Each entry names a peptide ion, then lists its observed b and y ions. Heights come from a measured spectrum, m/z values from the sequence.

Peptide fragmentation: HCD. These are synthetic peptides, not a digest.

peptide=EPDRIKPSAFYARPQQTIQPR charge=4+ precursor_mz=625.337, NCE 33
[175.119, 4] y1
[227.103, 1] b2
[257.161, 1] y4^2
[272.172, 9] y2
[400.230, 8] y3
[418.735, 9] b7^2
[435.743, 1] y7^2
[453.249, 10] y11^3
[462.251, 1] b8^2
[484.270, 7] y8^2
[497.769, 2] b9^2
[498.231, 6] b4
[502.272, 2] y12^3
[511.272, 1] b13^3
[513.314, 11] y4
[562.320, 10] y9^2
[571.304, 2] b10^2
[586.309, 1] b15^3
[587.313, 44] y15^3
[597.839, 58] y10^2
[611.315, 9] b5
[614.362, 9] y5
[628.995, 1] b16^3
[630.011, 4] y16^3
[662.678, 2] b17^3
[679.370, 100] y11^2
[700.373, 1] b18^3
[719.740, 3] y18^3
[739.410, 31] b6
[742.421, 4] y6
[752.905, 89] y12^2
[758.082, 5] y19^3
[766.404, 2] b13^2
[788.423, 58] y13^2
[790.433, 11] y20^3
[814.931, 1] b14^2
[831.939, 64] y14^2
[836.462, 1] b7
[870.479, 2] y7
[878.960, 1] b15^2
[880.466, 66] y15^2
[923.495, 1] b8
[944.513, 1] y16^2
[967.532, 9] y8
[993.513, 1] b17^2
[994.532, 2] b9
[1050.055, 1] b18^2

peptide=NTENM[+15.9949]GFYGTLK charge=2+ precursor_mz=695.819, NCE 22
[147.113, 16] y1
[216.098, 77] b2
[260.197, 17] y2
[345.140, 19] b3
[361.245, 10] y3
[418.266, 46] y4
[459.183, 13] b4
[466.731, 2] y8^2
[523.752, 9] y9^2
[581.329, 44] y5
[588.274, 36] y10^2
[606.219, 27] b5
[638.798, 53] y11^2
[663.240, 2] b6
[728.398, 10] y6
[785.419, 61] y7
[810.309, 10] b7
[932.455, 36] y8
[973.372, 7] b8
[1030.393, 2] b9
[1046.498, 100] y9
[1131.441, 2] b10
[1175.540, 71] y10
[1244.525, 6] b11

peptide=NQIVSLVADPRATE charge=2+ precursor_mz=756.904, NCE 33
[148.060, 1] y1
[243.109, 56] b2
[249.108, 1] y2
[356.193, 30] b3
[380.185, 1] y7^2
[455.261, 4] b4
[476.246, 1] y4
[542.293, 1] b5
[573.299, 100] y5
[579.312, 1] y11^2
[655.377, 1] b6
[688.326, 1] y6
[754.446, 1] b7
[759.363, 3] y7
[858.432, 5] y8
[971.516, 3] y9
[1058.548, 11] y10
[1157.616, 9] y11
[1270.700, 4] y12